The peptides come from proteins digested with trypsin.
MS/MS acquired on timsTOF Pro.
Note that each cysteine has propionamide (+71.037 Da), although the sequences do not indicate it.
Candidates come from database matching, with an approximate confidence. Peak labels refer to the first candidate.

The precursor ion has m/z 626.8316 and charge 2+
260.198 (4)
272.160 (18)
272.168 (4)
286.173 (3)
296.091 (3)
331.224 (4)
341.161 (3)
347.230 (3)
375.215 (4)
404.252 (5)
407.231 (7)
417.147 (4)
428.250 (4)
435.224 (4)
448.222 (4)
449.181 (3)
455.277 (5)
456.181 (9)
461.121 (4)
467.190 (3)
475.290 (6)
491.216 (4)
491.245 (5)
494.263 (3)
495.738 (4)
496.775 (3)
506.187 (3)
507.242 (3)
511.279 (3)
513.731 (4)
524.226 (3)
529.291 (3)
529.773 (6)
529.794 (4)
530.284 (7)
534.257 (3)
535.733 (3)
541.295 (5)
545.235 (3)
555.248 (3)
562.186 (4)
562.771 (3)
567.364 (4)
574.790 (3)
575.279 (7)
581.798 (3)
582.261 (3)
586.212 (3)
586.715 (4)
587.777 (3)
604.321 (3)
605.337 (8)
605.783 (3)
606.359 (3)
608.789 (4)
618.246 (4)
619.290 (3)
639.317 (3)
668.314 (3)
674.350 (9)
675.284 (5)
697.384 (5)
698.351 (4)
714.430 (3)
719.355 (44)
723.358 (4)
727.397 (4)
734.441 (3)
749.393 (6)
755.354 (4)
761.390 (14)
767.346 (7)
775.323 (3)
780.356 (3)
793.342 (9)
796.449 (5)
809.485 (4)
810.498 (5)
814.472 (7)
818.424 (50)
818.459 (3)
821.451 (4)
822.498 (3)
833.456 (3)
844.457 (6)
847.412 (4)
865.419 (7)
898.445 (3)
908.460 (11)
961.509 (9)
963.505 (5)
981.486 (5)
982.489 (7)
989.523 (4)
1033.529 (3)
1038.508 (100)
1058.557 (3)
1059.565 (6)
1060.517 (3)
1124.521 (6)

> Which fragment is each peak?
272.160 -> b3, 347.230 -> y3, 404.252 -> y4, 407.231 -> a4, 435.224 -> b4, 475.290 -> y5, 491.245 -> y9^2+, 604.321 -> y6, 719.355 -> y7, 818.424 -> y8, 981.486 -> y9, 1038.508 -> y10

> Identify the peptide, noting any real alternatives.
TLGYVDEAGTVK
Assignment confidence: 0.99

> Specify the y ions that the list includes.
y3, y4, y5, y6, y7, y8, y9 and y10.

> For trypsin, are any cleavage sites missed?
Zero.

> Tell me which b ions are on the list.
b3 and b4.